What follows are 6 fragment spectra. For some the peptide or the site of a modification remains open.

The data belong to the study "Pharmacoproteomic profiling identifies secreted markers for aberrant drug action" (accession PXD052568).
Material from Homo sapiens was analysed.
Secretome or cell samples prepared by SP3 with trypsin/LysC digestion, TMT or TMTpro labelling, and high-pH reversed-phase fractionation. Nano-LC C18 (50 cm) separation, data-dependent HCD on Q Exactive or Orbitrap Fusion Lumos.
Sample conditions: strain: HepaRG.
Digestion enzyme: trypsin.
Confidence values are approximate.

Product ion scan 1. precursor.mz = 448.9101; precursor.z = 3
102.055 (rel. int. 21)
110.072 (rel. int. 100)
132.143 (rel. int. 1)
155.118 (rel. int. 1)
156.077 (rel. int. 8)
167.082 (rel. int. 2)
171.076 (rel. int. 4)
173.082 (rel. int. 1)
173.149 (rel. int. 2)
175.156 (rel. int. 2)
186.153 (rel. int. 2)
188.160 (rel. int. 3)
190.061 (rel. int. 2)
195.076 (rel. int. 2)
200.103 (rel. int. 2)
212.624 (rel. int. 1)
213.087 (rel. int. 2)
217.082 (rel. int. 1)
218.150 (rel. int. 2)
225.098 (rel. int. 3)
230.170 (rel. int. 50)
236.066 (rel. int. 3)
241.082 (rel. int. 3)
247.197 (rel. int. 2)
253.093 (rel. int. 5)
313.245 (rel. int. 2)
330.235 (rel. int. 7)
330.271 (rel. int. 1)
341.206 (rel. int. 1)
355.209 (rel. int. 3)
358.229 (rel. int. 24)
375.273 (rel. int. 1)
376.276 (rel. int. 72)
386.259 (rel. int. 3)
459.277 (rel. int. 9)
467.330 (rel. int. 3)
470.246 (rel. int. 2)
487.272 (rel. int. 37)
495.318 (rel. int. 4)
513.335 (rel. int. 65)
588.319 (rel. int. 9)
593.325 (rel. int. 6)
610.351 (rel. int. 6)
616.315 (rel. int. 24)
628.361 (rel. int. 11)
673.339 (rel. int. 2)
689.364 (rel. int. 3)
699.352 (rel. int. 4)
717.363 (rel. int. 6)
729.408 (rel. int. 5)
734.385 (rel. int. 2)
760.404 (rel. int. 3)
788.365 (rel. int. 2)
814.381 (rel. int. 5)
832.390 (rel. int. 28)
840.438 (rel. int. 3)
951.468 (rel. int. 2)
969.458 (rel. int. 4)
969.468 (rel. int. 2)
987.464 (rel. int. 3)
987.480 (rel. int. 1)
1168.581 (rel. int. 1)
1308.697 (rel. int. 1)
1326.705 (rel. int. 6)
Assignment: (+229.16)-QEETDHK(+229.16)
Certainty: 0.99
Peaks accounted for: 376.276 (y1 +K(+229.16)) | 513.335 (y2 +H) | 628.361 (y3 +D) | 729.408 (y4 +T) | 358.229 (b1 +(+229.16)-Q) | 487.272 (b2 +E) | 616.315 (b3 +E) | 717.363 (b4 +T) | 832.390 (b5 +D) | 610.351 (y3-H2O) | 840.438 (y5-H2O) | 470.246 (b2-NH3) | 699.352 (b4-H2O) | 814.381 (b5-H2O) | 330.235 (a1) | 459.277 (a2) | 588.319 (a3) | 689.364 (a4) | 217.082 (int TD) | 225.098 (int DH-CO) | 253.093 (int DH) | 102.055 (immonium E) | 110.072 (immonium H) | 230.170 (cleaved tag)

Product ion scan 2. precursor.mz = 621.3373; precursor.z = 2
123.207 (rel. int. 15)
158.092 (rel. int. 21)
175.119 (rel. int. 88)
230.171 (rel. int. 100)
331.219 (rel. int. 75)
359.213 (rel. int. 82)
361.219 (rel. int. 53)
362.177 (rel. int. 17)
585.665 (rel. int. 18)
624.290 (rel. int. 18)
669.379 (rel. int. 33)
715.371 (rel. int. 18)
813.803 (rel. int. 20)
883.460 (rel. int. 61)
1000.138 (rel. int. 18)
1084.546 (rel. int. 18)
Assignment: (+229.16)-EPAAAPDSVR
Certainty: 0.99
Peaks accounted for: 175.119 (y1 +R) | 361.219 (y3 +SV) | 715.371 (y7) | 883.460 (y9 +PA) | 359.213 (b1 +(+229.16)-E) | 669.379 (b5) | 158.092 (y1-NH3) | 331.219 (a1) | 230.171 (cleaved tag)

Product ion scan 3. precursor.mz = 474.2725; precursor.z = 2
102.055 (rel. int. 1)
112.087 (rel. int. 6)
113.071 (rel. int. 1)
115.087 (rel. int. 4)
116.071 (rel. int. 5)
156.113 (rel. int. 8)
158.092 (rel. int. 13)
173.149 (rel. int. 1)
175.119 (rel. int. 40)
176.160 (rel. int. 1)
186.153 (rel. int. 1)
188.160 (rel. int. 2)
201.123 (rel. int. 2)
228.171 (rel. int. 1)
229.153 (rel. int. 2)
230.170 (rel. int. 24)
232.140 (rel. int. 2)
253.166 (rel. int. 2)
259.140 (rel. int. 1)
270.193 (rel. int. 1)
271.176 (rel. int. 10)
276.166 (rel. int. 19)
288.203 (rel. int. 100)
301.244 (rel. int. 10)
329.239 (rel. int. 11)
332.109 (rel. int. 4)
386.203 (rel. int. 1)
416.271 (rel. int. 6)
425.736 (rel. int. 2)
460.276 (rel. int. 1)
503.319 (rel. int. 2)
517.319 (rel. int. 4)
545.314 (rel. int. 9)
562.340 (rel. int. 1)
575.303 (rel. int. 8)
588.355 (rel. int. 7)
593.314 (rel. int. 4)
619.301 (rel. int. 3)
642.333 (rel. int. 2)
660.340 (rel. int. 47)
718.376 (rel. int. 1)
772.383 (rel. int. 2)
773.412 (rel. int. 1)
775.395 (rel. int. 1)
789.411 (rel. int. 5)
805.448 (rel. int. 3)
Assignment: (+42.01)-M(+15.99)LLPFIR
Certainty: 0.70
Peaks accounted for: 175.119 (y1 +R) | 288.203 (y2 +I) | 660.340 (b5) | 773.412 (b6 +I) | 158.092 (y1-NH3) | 270.193 (y2-H2O) | 271.176 (y2-NH3) | 642.333 (b5-H2O) | 112.087 (immonium R-NH3)

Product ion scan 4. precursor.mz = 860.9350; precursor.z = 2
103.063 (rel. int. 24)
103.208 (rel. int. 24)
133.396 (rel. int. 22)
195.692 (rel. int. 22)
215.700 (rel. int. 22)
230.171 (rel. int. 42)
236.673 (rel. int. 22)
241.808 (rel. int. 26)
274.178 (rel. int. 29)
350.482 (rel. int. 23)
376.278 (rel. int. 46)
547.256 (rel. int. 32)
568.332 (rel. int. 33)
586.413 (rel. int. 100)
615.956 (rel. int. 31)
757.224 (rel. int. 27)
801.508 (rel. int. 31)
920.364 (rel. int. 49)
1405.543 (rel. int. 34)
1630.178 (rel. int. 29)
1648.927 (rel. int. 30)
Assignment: (+229.16)-DSDEEDSQPLK(+229.16)
Certainty: 0.90
Peaks accounted for: 376.278 (y1 +K(+229.16)) | 586.413 (y3 +PL) | 801.508 (y5 +SQ) | 547.256 (b3 +(+229.16)-DSD) | 920.364 (b6 +EED) | 230.171 (cleaved tag)

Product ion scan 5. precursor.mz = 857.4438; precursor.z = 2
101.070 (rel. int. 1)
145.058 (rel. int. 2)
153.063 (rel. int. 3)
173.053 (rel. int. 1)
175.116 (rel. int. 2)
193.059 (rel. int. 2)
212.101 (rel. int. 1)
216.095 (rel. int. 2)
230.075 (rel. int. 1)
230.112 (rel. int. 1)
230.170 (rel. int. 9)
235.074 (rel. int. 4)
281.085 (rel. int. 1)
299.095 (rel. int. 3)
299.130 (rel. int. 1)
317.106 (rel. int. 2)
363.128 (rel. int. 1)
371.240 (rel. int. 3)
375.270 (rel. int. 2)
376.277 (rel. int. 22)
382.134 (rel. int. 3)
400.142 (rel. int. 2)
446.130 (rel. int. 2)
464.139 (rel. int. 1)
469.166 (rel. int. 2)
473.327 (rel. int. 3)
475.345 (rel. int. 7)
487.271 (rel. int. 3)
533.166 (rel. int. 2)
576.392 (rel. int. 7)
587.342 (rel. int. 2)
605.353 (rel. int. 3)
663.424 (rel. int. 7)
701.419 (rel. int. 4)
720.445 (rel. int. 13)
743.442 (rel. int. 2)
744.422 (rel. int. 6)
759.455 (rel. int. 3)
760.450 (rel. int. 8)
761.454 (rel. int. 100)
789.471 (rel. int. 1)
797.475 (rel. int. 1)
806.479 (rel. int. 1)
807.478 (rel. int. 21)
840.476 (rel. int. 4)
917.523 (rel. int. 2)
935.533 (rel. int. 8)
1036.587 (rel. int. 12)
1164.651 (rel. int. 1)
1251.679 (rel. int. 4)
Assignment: no reliable match

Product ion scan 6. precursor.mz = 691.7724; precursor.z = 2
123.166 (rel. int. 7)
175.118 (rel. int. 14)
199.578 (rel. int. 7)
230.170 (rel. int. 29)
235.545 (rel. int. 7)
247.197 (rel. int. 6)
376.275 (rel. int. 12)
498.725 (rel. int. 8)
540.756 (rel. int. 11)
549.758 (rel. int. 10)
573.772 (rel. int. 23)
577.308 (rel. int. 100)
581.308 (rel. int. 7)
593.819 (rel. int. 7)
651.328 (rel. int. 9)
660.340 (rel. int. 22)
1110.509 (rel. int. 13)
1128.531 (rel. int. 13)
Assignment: not identified